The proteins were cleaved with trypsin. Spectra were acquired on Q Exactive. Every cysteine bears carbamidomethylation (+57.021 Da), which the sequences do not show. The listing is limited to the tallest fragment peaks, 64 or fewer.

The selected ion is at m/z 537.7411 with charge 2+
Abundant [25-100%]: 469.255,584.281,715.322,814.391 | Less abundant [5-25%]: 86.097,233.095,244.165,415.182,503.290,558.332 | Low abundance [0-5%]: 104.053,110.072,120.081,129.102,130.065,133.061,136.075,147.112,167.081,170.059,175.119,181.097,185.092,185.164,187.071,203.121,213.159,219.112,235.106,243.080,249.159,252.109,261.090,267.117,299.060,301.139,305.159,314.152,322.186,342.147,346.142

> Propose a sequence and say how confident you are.
EMVMDFFR
How sure: 0.99

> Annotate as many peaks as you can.
715.322 -> y5+, 814.391 -> y6+, 584.281 -> y4+, 469.255 -> y3+, 233.095 -> a2+, 261.090 -> b2+, 342.147 -> b3-H2O+, 175.119 -> y1+, 305.159 -> y2-NH3+, 322.186 -> y2+, 120.081 -> imm(F), 346.142 -> internal VMD, 104.053 -> imm(M), 243.080 -> b2-H2O+

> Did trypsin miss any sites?
No missed cleavages.

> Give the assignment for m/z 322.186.
The identity of the m/z 322.186 peak is y2+: the last 2 residues (FR), charge 1+.